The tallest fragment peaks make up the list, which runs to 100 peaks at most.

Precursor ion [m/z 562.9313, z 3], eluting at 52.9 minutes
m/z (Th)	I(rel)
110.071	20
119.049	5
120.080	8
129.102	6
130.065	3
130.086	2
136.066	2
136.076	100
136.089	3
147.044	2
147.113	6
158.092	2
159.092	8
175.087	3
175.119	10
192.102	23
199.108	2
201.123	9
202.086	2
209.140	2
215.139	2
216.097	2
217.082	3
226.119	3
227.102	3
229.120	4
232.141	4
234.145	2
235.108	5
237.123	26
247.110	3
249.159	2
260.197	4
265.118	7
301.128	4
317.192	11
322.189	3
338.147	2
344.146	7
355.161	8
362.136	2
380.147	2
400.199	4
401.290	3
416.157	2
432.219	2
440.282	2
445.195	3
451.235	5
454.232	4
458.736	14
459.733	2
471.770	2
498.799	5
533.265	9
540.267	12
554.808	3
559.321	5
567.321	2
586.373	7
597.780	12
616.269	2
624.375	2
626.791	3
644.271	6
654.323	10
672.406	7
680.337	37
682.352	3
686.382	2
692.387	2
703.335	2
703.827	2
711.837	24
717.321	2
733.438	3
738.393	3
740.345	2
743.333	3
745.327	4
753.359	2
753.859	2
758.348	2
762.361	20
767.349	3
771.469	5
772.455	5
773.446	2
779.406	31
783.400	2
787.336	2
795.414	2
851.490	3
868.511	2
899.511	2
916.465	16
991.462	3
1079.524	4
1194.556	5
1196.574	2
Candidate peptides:
- YTDIDYHVFTDAAR (prob. 99%)
Modified residues: none; Elemental formula: C76H107N19O25; Calculated monoisotopic mass: 1685.7686 Da; Precursor error: +2.1 ppm; Share of listed intensity explained: 65%; Cleavages seen: 12 of 13; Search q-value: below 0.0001; Protein: GPI alpha-1,4-mannosyltransferase I, catalytic subunit (Pigm, Q8C2R7); Observed mass: 1685.772 Da; Order not fixed by the main ion series: none
Fragment assignments:
* 175.119 = y1
* 317.192 = y3
* 432.219 = y4
* 533.265 = y5
* 680.337 = y6
* 779.406 = y7
* 916.465 = y8
* 458.736 = y8(2+)
* 1079.524 = y9
* 540.267 = y9(2+)
* 1194.556 = y10
* 597.780 = y10(2+)
* 654.323 = y11(2+)
* 711.837 = y12(2+)
* 762.361 = y13(2+)
* 265.118 = b2
* 380.147 = b3
* 158.092 = y1-NH3
* 753.359 = y13-H2O(2+)
* 247.110 = b2-H2O
* 362.136 = b3-H2O
* 237.123 = a2
* 201.123 = DI-CO internal
* 217.082 = TD internal
* 229.120 = DI internal
* 301.128 = YH internal
* 344.146 = DID internal
* 400.199 = YHV internal
* 416.157 = DYH internal
* 445.195 = TDID internal
* 110.071 = imm H
* 120.080 = imm F
* 136.076 = imm Y
* 753.859 = y13-H2O(2+)+i

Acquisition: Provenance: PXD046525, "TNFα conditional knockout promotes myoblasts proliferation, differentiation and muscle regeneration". The sample originates from Mus musculus. Enzyme: trypsin. The fragmentation method was HCD, and the measurements were made on Orbitrap Exploris 480.